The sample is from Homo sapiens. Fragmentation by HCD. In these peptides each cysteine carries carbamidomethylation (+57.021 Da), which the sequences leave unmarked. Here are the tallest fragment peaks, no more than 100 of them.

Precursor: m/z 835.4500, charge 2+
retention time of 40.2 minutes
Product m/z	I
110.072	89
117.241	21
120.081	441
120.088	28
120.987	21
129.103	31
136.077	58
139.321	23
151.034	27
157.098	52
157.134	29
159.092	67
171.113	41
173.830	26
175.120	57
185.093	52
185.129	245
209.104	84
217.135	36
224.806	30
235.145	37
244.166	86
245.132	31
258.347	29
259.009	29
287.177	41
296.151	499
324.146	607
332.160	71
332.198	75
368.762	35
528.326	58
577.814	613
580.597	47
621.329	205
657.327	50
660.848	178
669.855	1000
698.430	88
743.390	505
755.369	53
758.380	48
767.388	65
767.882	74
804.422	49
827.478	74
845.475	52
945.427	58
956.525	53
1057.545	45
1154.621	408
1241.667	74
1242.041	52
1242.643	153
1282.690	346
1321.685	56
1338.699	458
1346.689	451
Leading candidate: LAFPSPTEEGQLRPK
Confidence in the match: 98%
PTMs: none
Explained intensity: 58%
Bond coverage: 8 of 14
Protein: DDB1- and CUL4-associated factor 15 (DCAF15, Q66K64)
Species: Homo sapiens
Order taken from the database: L1-A2, P6-T7, G10-R13, P14-K15
Marked peaks:
| m/z | ion |
|---|---|
| 244.166 | y(2) |
| 698.430 | y(6) |
| 827.478 | y(7) |
| 956.525 | y(8) |
| 1154.621 | y(10) |
| 577.814 | y(10)++ |
| 1241.667 | y(11) |
| 621.329 | y(11)++ |
| 1338.699 | y(12) |
| 669.855 | y(12)++ |
| 743.390 | y(13)++ |
| 185.129 | b(2) |
| 332.198 | b(3) |
| 129.103 | y(1)-H2O |
| 1321.685 | y(12)-NH3 |
| 660.848 | y(12)-H2O++ |
| 157.134 | a(2) |
| 157.098 | internal-PS-CO |
| 185.093 | internal-PS |
| 332.160 | internal-FPS |
| 120.081 | imm F |